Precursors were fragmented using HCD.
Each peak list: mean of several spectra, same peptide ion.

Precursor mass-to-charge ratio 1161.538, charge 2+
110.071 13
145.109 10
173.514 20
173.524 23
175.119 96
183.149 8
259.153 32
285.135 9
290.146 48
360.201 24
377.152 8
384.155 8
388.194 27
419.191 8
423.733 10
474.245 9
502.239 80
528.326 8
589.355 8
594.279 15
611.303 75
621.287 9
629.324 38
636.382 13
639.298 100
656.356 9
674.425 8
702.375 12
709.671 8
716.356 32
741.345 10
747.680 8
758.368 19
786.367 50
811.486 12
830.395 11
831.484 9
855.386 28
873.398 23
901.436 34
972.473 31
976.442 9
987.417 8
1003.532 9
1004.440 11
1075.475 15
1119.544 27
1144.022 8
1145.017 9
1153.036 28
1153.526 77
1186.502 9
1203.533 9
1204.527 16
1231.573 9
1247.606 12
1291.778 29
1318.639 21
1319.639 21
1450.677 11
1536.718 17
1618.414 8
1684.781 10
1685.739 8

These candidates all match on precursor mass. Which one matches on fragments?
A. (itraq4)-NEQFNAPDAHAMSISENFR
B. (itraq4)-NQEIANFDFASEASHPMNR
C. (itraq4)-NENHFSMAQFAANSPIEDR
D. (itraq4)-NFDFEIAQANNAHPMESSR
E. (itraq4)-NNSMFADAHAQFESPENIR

Answer: C
Matched b and y ion counts: 4 for A, 4 for B, 21 for C, 4 for D and 4 for E.

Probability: 99%
Fragment matches: 639.298 b4+, 175.119 y1+, 502.239 b3+, 611.303 a4+, 786.367 b5+, 290.146 y2+, 629.324 y5+, 901.436 y8+, 259.153 b1+, 716.356 y6+, 972.473 y9+, 1153.036 precursor-NH3++, 855.386 b6-H2O+, 388.194 b2+, 1119.544 y10+, 360.201 a2+, 873.398 b6+, 1319.639 y12+ iso1, 1318.639 y12+, 758.368 a5+, 1536.718 y14+, 1075.475 b8+, 110.071 imm. H, 1247.606 y11+, 1004.440 b7+, 830.395 y7+, 145.109 tag ion, 1186.502 b9-NH3+, 474.245 a3+, 1203.533 b9+, 976.442 a7+, 621.287 b4-H2O+, 285.135 HF internal, 987.417 b7-NH3+, 419.191 y3+